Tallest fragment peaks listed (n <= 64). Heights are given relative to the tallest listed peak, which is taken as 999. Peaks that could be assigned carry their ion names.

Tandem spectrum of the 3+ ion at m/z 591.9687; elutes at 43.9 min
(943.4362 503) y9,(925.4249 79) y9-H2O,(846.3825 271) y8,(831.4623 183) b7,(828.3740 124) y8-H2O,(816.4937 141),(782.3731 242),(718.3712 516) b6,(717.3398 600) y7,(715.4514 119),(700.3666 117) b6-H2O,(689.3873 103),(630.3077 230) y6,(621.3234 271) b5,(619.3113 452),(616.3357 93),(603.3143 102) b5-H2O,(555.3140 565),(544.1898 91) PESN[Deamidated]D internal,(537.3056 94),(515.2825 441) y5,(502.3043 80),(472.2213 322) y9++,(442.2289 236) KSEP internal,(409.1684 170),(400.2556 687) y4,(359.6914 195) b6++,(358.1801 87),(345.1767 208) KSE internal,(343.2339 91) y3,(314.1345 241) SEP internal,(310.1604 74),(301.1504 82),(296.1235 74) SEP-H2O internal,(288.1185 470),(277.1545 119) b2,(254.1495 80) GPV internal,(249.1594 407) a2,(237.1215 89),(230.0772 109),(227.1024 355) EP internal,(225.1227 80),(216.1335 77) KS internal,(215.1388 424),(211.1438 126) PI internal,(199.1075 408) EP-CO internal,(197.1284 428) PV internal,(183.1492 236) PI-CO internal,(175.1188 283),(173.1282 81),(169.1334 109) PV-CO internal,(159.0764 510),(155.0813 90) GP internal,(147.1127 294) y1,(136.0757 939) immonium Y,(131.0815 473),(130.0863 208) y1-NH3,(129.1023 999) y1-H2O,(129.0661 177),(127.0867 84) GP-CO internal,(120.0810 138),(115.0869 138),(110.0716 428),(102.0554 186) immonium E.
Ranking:
1) YLKSEPIPESN[Deamidated]DGPVK, very high
Modified residues: deamidation on N11
Theoretical neutral mass: 1772.8832 Da
Precursor mass error: +0.6 ppm
Backbone bonds with an ion: 11 of 15
Source protein: Protein disulfide-isomerase A3 (PDIA3, P30101)
Precursor neutral mass: 1772.884 Da

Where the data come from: Organism(s): Homo sapiens. Conditions of this sample: material: primary fibroblasts; treatment: untreated control; extract: cytoplasmic fraction; method: LC-MS/MS data-dependent, Q Exactive, label-free. The peptides come from proteins digested with trypsin. How were the ions fragmented? By HCD.